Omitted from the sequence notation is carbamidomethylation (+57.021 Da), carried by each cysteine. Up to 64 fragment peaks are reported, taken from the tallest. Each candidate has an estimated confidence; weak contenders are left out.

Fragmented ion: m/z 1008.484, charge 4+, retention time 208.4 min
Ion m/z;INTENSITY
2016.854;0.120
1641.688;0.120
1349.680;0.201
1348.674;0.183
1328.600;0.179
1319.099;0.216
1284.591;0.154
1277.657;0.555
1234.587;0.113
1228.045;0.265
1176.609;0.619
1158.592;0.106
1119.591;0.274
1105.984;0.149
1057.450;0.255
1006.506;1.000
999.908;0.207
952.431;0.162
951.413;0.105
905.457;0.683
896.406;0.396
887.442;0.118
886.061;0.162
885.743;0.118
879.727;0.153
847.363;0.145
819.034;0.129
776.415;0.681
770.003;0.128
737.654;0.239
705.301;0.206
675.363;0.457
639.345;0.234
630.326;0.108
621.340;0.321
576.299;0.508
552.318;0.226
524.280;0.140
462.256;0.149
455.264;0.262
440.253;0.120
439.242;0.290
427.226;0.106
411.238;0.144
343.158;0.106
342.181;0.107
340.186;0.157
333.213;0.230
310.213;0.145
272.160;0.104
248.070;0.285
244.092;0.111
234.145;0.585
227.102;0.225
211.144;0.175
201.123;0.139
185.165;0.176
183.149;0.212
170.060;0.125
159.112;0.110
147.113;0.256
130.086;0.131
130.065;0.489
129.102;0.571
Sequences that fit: {"SCKPETSGPPQEDKSGSEDPPPFLSVTGLTETVNEVSK": 0.99}
PTMs: only the fixed ones
Elemental formula: C171H272N44O66S
Monoisotopic mass: 4029.9001 Da
Intensity explained: 71%
Cleavages seen: 22 of 37
Protein's organism: Homo sapiens
Measured neutral mass: 4029.907 Da
Order not fixed by the main ion series: S1-C2, K3-G8, P9-E18
Assignments: y9 at 1006.506, y8 at 905.457, y7 at 776.415, y11 at 1176.609, y2 at 234.145, y1-H2O at 129.102, y12 at 1277.657, y5 at 576.299, y6 at 675.363, b2 at 248.070, y10 at 1119.591, b23(2+) at 1228.045, internal PPFL at 455.264, y1 at 147.113, b20(2+) at 1057.450, b21(3+) at 737.654, y3 at 333.213, internal PPPFL at 552.318, internal PE at 227.102, b25-H2O(2+) at 1319.099, b19-H2O(2+) at 999.908, b20(3+) at 705.301, b27(3+) at 952.431, b24(2+) at 1284.591, y4 at 462.256, b21(2+) at 1105.984, b8 at 847.363, internal LS at 201.123, y1-NH3 at 130.086, b23(3+) at 819.034, b22(3+) at 770.003, b19 at 2016.854, b25(3+) at 885.743, y8-H2O at 887.442, internal NE at 244.092, y12-H2O(2+) at 630.326, internal PPF at 342.181, y11-H2O at 1158.592, b18(2+) at 951.413, internal TGL at 272.160

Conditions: Sample species: Homo sapiens. Recorded for this sample: material: ejaculated spermatozoa. Digestion protease: trypsin. The spectra were recorded with HCD fragmentation.